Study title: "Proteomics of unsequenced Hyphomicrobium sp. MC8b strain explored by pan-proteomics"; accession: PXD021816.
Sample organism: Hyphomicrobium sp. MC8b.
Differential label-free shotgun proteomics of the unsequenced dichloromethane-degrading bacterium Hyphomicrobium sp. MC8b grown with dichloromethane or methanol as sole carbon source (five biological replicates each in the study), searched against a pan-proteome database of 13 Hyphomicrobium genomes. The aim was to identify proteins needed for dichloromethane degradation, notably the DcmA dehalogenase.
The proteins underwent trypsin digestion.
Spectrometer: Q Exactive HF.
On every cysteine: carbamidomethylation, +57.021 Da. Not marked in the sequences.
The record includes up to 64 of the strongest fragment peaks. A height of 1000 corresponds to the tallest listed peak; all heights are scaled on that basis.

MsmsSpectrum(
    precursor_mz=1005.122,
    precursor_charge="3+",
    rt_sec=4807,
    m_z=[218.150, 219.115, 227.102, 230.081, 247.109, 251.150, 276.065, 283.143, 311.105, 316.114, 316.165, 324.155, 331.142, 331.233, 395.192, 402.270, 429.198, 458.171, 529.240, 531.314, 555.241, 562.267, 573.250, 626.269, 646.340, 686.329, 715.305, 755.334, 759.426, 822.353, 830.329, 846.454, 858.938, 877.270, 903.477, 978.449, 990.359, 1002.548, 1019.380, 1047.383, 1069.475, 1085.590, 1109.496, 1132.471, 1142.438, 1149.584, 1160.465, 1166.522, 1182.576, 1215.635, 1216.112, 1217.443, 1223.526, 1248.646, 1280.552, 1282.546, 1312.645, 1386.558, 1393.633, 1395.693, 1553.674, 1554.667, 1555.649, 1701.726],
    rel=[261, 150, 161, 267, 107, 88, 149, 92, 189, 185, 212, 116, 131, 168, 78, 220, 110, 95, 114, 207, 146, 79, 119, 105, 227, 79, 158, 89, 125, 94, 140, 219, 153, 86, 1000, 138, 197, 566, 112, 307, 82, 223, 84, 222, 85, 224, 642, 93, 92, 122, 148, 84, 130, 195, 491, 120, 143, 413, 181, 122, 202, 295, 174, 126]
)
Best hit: GLCN(+0.98)GEYDHLPEPAFYM(+15.99)VGSIDEAIAK
Reliability: 90%
Calculated monoisotopic mass: 3012.3521 Da
Explained intensity: 65%
Protein: ATP synthase subunit beta (atpD, A0A1I7NTC5)
Residues: 443-469
Peak labels:
mz,ion
903.477,y9+
1160.465,b10+
1002.548,y10+
1386.558,b12+
1047.383,b9+
1554.667,b14+
218.150,y2+
646.340,y6+
1149.584,y11+
1085.590,y11-CH4SO+
1132.471,a10+
402.270,y4+
846.454,y8+
316.165,PAF internal
531.314,y5+
1248.646,y12-CH4SO+
311.105,YM(+15.99) internal
316.114,DEA internal
331.233,y3+
227.102,PE internal
219.115,M(+15.99)V-CO internal
276.065,CN(+0.98) internal
1312.645,y12+
331.142,b3+
1701.726,b15+
759.426,y7+
324.155,PEP internal
529.240,YDHL internal
429.198,IDEA internal
247.109,M(+15.99)V internal
458.171,FYM(+15.99) internal
1182.576,y21-H2O++
251.150,HL internal
395.192,PEPA internal